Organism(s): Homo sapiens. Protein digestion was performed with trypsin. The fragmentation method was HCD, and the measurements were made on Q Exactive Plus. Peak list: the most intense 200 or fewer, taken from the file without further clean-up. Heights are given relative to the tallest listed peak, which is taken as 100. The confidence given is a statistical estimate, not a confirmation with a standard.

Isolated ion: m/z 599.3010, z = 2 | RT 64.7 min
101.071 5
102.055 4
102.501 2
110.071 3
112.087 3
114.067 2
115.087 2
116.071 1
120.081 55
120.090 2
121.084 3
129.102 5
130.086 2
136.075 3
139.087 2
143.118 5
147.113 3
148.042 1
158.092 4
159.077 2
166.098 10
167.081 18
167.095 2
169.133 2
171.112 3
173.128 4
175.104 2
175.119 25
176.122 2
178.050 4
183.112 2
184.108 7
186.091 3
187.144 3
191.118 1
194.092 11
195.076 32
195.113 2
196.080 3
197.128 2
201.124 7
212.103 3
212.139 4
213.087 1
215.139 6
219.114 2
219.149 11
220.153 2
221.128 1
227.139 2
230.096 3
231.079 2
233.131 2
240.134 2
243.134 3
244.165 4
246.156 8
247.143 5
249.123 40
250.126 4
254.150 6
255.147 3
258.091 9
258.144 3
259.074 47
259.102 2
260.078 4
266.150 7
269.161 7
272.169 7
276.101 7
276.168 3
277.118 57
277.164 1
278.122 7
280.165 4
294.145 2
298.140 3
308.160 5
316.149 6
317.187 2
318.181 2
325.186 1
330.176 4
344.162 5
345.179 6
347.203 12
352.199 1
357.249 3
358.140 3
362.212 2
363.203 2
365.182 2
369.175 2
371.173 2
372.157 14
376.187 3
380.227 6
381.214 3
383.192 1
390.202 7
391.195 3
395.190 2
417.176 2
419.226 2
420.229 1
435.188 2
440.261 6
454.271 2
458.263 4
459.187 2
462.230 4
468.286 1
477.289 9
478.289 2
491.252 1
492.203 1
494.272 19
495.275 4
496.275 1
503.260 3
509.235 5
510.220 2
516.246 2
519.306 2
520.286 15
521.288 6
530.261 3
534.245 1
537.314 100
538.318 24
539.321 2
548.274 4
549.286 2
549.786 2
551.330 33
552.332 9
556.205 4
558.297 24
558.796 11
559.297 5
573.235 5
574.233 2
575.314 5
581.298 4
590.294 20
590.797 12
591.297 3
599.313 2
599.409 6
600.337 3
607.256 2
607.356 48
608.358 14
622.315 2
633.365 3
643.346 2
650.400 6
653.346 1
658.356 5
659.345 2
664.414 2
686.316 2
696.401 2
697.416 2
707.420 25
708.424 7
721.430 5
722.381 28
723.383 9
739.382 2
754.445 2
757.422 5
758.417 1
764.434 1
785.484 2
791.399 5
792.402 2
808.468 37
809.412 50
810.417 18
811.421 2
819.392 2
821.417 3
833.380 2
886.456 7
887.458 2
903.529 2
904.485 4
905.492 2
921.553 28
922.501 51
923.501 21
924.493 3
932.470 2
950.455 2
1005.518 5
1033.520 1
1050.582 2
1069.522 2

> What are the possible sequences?
#1 QM[Oxidation]LSDLFTAR (99%)

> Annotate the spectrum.
101.071 a1, 112.087 immonium R-NH3, 120.081 immonium F, 121.084 immonium F iso1, 158.092 y1-NH3, 175.119 y1, 176.122 y1 iso1, 212.103 b2-CH4SO, 246.156 y2, 258.091 b2-H2O, 259.074 b2-NH3, 260.078 b2-NH3 iso1, 276.101 b2, 298.140 LSD-H2O internal, 316.149 LSD internal, 325.186 b3-CH4SO, 330.176 y3-NH3, 347.203 y3, 371.173 b3-H2O, 372.157 b3-NH3, 376.187 DLF internal, 459.187 b4-NH3, 494.272 y4, 495.275 y4 iso1, 496.275 y4 iso2, 573.235 b5-H2O, 574.233 b5-H2O iso1, 590.294 precursor-H2O++, 590.797 precursor-H2O++ iso1, 591.297 precursor-H2O++ iso2, 607.356 y5, 608.358 y5 iso1, 686.316 b6-H2O, 722.381 y6, 723.383 y6 iso1, 791.399 y7-H2O, 792.402 y7-H2O iso1, 809.412 y7, 810.417 y7 iso1, 811.421 y7 iso2, 833.380 b7-H2O, 904.485 y8-H2O, 905.492 y8-H2O iso1, 922.501 y8, 923.501 y8 iso1

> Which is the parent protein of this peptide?
Protein DOP1B (DOP1B, Q9Y3R5), residues 694 to 703.